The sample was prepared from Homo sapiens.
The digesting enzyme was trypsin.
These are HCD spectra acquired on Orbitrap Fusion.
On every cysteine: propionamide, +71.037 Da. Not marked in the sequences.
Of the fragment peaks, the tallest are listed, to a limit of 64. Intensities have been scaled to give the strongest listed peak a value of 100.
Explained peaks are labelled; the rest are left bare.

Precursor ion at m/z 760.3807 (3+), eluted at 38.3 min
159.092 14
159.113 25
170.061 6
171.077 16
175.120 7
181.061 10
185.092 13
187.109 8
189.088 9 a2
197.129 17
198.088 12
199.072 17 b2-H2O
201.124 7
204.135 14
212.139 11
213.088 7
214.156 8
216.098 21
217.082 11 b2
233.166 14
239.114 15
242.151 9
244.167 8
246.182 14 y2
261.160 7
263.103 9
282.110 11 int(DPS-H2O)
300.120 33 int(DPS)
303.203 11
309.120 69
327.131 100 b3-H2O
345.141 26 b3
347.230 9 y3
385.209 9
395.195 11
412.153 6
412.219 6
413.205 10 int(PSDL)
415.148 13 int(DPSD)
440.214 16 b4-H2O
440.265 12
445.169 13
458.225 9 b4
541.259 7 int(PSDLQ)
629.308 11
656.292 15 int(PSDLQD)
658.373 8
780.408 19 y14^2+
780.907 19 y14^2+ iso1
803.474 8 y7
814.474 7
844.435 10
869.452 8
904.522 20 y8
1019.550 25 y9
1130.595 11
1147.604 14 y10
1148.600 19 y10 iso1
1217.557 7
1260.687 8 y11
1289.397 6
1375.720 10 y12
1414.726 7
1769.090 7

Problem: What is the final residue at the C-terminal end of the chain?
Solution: That is lysine (K).

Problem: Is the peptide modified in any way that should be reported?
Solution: No reportable modification.

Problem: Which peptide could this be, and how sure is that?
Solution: ESQLFDPSDLQDTSNRVTVK
Conf.: secure
Not ruled out: n/a